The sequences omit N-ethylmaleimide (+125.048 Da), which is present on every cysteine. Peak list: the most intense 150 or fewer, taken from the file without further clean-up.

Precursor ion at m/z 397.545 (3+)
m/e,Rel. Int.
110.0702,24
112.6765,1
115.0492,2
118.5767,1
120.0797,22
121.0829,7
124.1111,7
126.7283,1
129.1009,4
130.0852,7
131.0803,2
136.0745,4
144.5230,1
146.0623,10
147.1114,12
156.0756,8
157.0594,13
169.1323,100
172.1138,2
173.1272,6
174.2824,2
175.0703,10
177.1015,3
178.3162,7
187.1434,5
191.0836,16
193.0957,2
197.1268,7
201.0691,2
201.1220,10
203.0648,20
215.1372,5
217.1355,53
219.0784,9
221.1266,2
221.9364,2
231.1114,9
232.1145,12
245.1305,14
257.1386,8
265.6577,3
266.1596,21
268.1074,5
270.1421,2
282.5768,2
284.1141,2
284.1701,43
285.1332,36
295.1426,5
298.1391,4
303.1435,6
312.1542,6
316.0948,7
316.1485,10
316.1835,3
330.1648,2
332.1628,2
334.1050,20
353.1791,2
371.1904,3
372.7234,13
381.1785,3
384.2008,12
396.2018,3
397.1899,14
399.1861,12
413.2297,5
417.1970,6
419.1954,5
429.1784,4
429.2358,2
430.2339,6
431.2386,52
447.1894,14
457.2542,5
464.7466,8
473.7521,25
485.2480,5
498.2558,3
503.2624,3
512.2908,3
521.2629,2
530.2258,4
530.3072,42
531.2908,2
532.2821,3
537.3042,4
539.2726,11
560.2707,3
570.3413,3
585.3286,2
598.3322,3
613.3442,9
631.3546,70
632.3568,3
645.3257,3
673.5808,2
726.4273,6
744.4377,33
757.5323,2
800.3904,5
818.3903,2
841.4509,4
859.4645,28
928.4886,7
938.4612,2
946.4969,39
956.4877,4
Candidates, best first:
- LMSDLTVFHK	99%
Molecular formula: C54H87N13O15S
Monoisotopic mass: 1189.6165 Da
Intensity explained: 72%
Cleavages seen: 9 of 9
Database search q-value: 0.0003
Observed mass: 1189.613 Da
Stretches of unproven order: none
Fragment annotation:
- 110.0702: immonium H
- 120.0797: immonium F
- 129.1009: y1-18
- 130.0852: y1-17
- 147.1114: y1
- 173.1272: internal TV-28
- 175.0703: internal SD-28
- 187.1434: internal LT-28
- 191.0836: internal MS-28
- 197.1268: internal LT-18
- 201.0691: internal MS-18
- 201.1220: internal TV
- 203.0648: internal SD
- 215.1372: internal LT
- 217.1355: a2
- 219.0784: internal MS
- 245.1305: b2
- 257.1386: internal FH-28
- 265.6577: y4^2
- 266.1596: y2-18
- 284.1701: y2
- 285.1332: internal FH
- 298.1391: internal SDL-18
- 312.1542: internal DLT-18
- 316.0948: internal MSD-18
- 316.1485: internal SDL
- 316.1835: y5^2
- 330.1648: internal DLT
- 332.1628: b3
- 334.1050: internal MSD
- 372.7234: y6^2
- 384.2008: internal VFH
- 413.2297: y3-18
- 417.1970: internal SDLT
- 419.1954: a4
- 429.1784: b4-18
- 429.2358: internal DLTV
- 430.2339: y7^2
- 431.2386: y3
- 447.1894: b4
- 464.7466: y8-18^2
- 473.7521: y8^2
- 485.2480: internal TVFH
- 530.3072: y4
- 532.2821: a5
- 539.2726: y9^2
- 560.2707: b5
- 613.3442: y5-18
- 631.3546: y5
- 632.3568: y5 iso1
- 726.4273: y6-18
- 744.4377: y6
- 841.4509: y7-18
- 859.4645: y7
- 928.4886: y8-18
- 946.4969: y8

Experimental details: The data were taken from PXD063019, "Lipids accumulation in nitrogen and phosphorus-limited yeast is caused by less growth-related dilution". The study's record names Yarrowia lipolytica and Rhodotorula toruloides. Sample conditions: strain: IFO0880; material: cells; method: label-free data-dependent acquisition, Orbitrap Fusion Lumos. Proteins were cut into peptides with trypsin. Fragmented using HCD.